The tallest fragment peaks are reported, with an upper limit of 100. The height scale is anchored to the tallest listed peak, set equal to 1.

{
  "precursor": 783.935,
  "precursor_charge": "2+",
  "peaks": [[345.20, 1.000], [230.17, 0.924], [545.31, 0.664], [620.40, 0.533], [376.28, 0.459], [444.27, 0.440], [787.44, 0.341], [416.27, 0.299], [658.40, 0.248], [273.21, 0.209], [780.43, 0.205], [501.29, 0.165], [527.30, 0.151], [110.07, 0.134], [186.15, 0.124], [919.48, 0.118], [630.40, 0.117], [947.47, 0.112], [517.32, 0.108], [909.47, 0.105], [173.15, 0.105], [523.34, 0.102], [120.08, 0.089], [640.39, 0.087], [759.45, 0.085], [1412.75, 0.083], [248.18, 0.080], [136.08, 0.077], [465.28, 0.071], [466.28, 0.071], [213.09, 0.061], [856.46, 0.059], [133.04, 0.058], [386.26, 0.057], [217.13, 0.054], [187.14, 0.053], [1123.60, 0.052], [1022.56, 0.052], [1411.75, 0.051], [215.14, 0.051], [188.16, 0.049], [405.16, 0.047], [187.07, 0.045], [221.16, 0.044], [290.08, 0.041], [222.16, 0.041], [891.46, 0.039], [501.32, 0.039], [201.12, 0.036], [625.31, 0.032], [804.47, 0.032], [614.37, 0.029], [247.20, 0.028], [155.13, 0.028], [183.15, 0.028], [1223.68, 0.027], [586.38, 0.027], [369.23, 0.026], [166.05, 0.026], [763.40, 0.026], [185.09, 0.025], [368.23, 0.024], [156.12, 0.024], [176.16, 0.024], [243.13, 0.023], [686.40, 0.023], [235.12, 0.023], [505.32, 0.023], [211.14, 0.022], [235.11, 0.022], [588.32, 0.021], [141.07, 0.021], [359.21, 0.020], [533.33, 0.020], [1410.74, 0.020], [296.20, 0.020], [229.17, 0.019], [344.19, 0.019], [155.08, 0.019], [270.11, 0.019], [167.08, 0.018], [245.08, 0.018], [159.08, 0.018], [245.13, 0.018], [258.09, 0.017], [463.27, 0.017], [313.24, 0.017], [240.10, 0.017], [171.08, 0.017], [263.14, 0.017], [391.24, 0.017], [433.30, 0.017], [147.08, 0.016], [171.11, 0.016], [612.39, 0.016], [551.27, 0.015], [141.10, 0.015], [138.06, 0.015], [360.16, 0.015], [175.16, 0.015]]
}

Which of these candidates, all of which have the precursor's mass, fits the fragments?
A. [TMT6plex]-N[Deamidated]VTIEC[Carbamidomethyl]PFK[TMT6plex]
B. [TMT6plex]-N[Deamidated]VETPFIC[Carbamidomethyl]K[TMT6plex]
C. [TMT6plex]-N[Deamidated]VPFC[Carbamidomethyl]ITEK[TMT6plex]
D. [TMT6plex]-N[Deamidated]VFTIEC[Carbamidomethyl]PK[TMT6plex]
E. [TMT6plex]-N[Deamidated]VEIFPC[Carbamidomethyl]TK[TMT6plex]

Answer: A
Ion matches (b and y): 13 for A, 4 for B, 5 for C, 4 for D and 5 for E.

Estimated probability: 99%
Peaks accounted for: 376.28 y_1, 523.34 y_2, 620.40 y_3, 780.43 y_4, 909.47 y_5, 1022.56 y_6, 1123.60 y_7, 345.20 b_1, 444.27 b_2, 545.31 b_3, 658.40 b_4, 787.44 b_5, 947.47 b_6, 763.40 y_4-NH3, 891.46 y_5-H2O, 527.30 b_3-H2O, 640.39 b_4-H2O, 416.27 a_2, 517.32 a_3, 630.40 a_4, 759.45 a_5, 919.48 a_6, 187.14 internal TI-CO, 201.12 internal VT, 215.14 internal TI, 217.13 internal PF-CO, 243.13 internal IE, 245.13 internal PF, 258.09 internal C[Carbamidomethyl]P, 290.08 internal EC[Carbamidomethyl], 405.16 internal C[Carbamidomethyl]PF, 120.08 immonium F, 133.04 immonium C(cam), 230.17 cleaved tag